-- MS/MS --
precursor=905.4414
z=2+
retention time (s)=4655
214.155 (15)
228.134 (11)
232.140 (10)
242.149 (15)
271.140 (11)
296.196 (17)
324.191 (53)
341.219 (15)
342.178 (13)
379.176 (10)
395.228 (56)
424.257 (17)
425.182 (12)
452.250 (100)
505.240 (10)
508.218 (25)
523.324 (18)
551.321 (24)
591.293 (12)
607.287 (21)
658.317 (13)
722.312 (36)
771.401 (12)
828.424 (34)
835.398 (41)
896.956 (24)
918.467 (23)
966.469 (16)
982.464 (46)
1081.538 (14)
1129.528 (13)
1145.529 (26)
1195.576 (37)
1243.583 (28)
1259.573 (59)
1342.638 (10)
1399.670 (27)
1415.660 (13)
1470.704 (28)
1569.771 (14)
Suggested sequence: [Gln->pyro-Glu]-QLVAGVNYFLDVEM[Oxidation]GR
Match confidence: secure
PTMs: cyclisation to pyroglutamate on the N-terminus and oxidation on M14
Molecular formula: C81H124N20O25S
Error: -4.7 ppm
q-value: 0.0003
Organism: Mus musculus
Stretches of unproven order: Q1-V3, G15-R16
Marked peaks:
232.14,y2
379.18,y3
508.22,y4
607.29,y5
722.31,y6
835.40,y7
982.46,y8
1145.53,y9
1259.57,y10
1415.66,y12
324.19,b3
395.23,b4
452.25,b5
551.32,b6
828.42,b8
658.32,y6-CH4SO
771.40,y7-CH4SO
918.47,y8-CH4SO
1195.58,y10-CH4SO
296.20,a3
424.26,a5
523.32,a6
228.13,internal-VAG
271.14,internal-GVN
341.22,internal-LVAG
342.18,internal-AGVN
425.18,internal-NYF

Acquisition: The material is from Mus musculus. The sample: material: cerebrospinal fluid; extract: ENRICH-iST bead enrichment. Cleavage enzyme: trypsin. Instrument of acquisition: Q Exactive.